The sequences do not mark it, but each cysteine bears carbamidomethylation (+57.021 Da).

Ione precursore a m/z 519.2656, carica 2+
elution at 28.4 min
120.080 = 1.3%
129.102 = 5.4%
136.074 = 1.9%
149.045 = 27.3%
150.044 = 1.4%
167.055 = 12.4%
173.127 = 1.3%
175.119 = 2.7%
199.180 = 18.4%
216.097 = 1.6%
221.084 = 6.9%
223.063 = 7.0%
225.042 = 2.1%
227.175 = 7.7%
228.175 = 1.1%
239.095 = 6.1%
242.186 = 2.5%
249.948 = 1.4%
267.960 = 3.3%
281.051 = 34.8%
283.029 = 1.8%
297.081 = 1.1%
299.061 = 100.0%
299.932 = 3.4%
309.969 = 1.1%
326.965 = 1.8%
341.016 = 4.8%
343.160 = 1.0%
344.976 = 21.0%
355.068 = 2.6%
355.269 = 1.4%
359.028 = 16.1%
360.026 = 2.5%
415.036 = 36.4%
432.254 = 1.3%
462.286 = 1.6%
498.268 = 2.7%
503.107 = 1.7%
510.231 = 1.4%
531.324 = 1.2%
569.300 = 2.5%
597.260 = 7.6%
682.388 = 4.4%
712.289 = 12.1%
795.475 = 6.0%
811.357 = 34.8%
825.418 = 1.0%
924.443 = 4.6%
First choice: IIVDSYGDR, 99%
Mods: none
Molecular formula: C45H72N12O16
Calculated mass: 1036.5189 Da
Precursor mass error: -2.2 ppm
Intensity explained: 22%
Cleavages seen: 6 of 8
Measured neutral mass: 1036.517 Da
Ion assignments:
  136.074 imm. Y
  175.119 y1
  199.180 a2
  227.175 b2
  510.231 y4
  597.260 y5
  712.289 y6
  811.357 y7
  924.443 y8
Looks chimeric with: IKIIAPPER, 2+, precursor 518.83. Ions: b2 242.186, b3 355.269, y4 498.268, y5 569.300, y6 682.388, y7 795.475

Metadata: Proteins were cut into peptides with trypsin. Mass spectrometer LTQ Orbitrap Elite, fragmentation HCD.